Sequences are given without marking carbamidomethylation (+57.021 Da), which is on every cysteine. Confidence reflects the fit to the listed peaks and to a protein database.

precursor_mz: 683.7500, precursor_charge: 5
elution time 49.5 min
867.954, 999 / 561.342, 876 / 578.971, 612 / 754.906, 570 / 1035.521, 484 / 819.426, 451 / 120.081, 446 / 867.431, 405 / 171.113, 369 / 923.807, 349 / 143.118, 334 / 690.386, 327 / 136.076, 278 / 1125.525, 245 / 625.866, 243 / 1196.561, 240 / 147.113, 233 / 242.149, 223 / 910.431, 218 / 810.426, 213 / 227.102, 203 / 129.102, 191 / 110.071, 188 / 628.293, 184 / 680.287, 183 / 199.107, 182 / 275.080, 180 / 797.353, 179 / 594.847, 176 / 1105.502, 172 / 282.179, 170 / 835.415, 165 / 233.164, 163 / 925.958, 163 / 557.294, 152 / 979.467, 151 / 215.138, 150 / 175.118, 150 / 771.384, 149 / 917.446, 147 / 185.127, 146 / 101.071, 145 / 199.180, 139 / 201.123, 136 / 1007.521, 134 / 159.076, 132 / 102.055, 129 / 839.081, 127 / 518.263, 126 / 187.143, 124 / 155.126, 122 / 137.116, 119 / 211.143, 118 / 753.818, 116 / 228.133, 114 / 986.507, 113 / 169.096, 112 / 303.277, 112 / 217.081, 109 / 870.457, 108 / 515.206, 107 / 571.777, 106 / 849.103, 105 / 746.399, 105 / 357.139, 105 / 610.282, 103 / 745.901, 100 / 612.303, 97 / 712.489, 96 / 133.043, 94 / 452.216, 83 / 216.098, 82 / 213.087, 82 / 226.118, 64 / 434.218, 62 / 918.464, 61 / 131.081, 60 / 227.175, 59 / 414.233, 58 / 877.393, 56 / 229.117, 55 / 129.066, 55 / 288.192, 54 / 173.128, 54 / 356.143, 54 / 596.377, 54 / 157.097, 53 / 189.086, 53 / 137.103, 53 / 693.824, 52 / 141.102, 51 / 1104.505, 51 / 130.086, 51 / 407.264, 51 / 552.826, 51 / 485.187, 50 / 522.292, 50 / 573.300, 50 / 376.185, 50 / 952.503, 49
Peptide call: ASSEGTIPQVQREEPAPEEEEPLLLQRPER, probability 90%
Chemical formula: C145H236N42O53
Calculated monoisotopic mass: 3413.7063 Da
Matched intensity: 37%
Observed mass: 3413.714 Da
Identified fragments: 101.071 imm. Q, 102.055 imm. E, 131.081 a2, 159.076 b2, 175.118 y1, 356.143 internal EEP, 357.139 b4-H2O, 485.187 internal PEEE, 515.206 b6-H2O, 552.826 y9-NH3 2+, 561.342 y9 2+, 578.971 y14 3+, 625.866 y10 2+, 628.293 b7-H2O, 690.386 y11 2+, 745.901 y12-H2O 2+, 746.399 y12-NH3 2+, 754.906 y12 2+, 810.426 y13-H2O 2+, 819.426 y13 2+, 867.954 y14 2+, 923.807 y23 3+, 1007.521 y17-H2O 2+

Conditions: The sample material stems from Homo sapiens. The digesting enzyme was trypsin. Fragmentation mode: HCD.